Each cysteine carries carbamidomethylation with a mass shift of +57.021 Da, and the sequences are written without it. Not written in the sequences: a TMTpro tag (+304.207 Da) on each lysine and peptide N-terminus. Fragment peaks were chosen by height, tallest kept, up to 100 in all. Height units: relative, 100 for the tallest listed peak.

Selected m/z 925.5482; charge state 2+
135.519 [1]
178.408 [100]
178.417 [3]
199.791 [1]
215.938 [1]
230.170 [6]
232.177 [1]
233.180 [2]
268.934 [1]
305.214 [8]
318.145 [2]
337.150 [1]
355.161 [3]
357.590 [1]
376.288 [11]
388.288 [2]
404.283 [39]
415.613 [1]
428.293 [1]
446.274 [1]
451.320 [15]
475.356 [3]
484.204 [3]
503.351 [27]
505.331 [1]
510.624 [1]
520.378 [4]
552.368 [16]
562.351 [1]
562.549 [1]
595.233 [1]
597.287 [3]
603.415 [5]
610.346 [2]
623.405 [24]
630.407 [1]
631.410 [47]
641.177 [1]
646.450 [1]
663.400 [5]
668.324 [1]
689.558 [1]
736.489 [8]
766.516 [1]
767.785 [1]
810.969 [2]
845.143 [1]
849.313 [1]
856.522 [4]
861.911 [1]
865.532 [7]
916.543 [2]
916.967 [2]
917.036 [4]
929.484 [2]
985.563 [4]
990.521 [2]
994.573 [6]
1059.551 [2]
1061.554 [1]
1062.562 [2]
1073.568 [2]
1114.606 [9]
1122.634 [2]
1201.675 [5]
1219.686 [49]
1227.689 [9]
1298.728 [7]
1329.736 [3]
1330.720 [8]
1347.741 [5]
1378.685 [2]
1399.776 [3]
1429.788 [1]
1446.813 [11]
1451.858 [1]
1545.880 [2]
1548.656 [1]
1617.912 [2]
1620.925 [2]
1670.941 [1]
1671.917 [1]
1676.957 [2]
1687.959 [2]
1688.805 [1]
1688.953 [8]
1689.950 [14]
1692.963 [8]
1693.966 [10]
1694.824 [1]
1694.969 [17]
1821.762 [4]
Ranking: {"VVQPQEEIATK": "99%"}
PTMs: only the fixed ones
Chemical formula: C70[13C]14H142N16[15N]4O25
Calculated mass: 1849.0806 Da
Precursor error: +0.7 ppm
Cleavages seen: 10 of 10
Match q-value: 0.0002
Species: Homo sapiens
Identified fragments: tag ion 305.214, int. PQE-H2O 337.150, int. PQE 355.161, a1 376.288, b1 404.283, y1 451.320, a2 475.356, int. PQEE 484.204, b2 503.351, y2 552.368, int. PQEEI 597.287, a3 603.415, y8^2 610.346, y3 623.405, b3 631.410, int. PQEEIA 668.324, y4 736.489, b5 856.522, y5 865.532, prec-H2O^2 916.543, prec-NH3^2 917.036, b6 985.563, y6 994.573, b7 1114.606, y7 1122.634, y8-H2O 1201.675, y8 1219.686, b8 1227.689, b9 1298.728, y9-H2O 1329.736, y9-NH3 1330.720, y9 1347.741, b10 1399.776, y10-NH3 1429.788, y10 1446.813

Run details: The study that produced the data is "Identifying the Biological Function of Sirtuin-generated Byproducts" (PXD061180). The sample was obtained from Homo sapiens. Sample conditions: strain: HCT116; material: cell lysate; extract: soluble fraction after 48-58 °C heat gradient; multiplexed treatments: water control, O-acetyl-ADP-ribose, ADP-ribose, nicotinamide, NAD, AMP (1 mM each). The proteins were cleaved with trypsin. Acquired on Orbitrap Fusion Lumos with HCD.